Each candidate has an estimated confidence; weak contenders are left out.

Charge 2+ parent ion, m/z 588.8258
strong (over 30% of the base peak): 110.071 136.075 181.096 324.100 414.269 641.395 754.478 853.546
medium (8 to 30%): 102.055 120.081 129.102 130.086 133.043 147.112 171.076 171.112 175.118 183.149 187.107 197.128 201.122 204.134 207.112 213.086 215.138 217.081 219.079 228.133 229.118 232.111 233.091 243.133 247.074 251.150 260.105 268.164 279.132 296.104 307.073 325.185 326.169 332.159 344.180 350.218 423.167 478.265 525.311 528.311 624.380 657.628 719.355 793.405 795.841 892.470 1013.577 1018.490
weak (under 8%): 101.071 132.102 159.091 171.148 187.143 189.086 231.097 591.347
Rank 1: YC[+57.0215]VILNPIGK (high, 99%)
Formula: C54H89N13O14S | Mass error: -0.2 ppm | Bonds covered: 8 of 9 | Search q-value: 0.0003 | Protein: Major vault protein (LOC116290889, A0A6P8HMK9) | Order taken from the database: P7-I8
Ions assigned: y1 = 147.112, y2 = 204.134, y4 = 414.269, y5 = 528.311, y6 = 641.395, y7 = 754.478, y8 = 853.546, y9 = 1013.577, b2 = 324.100, b3 = 423.167, y1-H2O = 129.102, y1-NH3 = 130.086, y2-NH3 = 187.107, a2 = 296.104, internal IG = 171.112, internal LN = 228.133, internal C[+57.0215]V-CO = 232.111, internal C[+57.0215]V = 260.105, internal PIG = 268.164, internal LNP = 325.185, imm C(cam) = 133.043, imm Y = 136.075

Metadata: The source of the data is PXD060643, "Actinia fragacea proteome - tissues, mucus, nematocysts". The sample material stems from Actinia fragacea. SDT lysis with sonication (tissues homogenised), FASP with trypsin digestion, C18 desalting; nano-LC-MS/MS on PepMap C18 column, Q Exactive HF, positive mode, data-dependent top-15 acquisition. Sample conditions: extract: SDT buffer protein extract, trypsin digest. The protein sample was treated with trypsin for digestion. Data were collected with HCD fragmentation on Q Exactive HF.